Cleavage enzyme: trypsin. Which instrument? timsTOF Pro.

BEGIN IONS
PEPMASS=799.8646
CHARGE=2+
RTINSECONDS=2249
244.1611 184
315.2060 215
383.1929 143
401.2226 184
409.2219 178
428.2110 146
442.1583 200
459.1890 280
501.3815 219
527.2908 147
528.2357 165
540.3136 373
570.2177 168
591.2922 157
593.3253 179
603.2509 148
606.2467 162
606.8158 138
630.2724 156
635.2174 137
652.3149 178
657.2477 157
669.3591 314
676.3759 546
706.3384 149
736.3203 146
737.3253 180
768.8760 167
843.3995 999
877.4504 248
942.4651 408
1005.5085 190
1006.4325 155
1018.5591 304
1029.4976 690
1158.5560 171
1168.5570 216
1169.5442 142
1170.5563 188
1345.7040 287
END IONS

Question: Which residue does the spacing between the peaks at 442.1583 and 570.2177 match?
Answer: A difference of 128.0594 is observed; it matches glutamine (Q), residue mass 128.0586.

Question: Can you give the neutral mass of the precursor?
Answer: Result 1597.715 Da; calc: (m/z − 1.00728) × 2.

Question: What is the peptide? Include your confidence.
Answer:
- YDYQSVC(pam)EPGAAPK, almost certain, 99%

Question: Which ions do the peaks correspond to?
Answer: y2+ at 244.1611, y3+ at 315.2060, b3+ at 442.1583, y6+ at 540.3136, b4+ at 570.2177, b5+ at 657.2477, y7+ at 669.3591, y8+ at 843.3995, y9+ at 942.4651, y10+ at 1029.4976

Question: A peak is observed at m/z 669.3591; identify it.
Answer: It is y7+ at m/z 669.3591: the last 7 residues (EPGAAPK), charge 1+.

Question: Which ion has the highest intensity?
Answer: m/z 843.3995 = y8+; the last 8 residues (CEPGAAPK), charge 1+.

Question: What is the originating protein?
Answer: Voltage-dependent calcium channel subunit alpha-2/delta-1 (CACNA2D1, P54289), residues 898 to 911.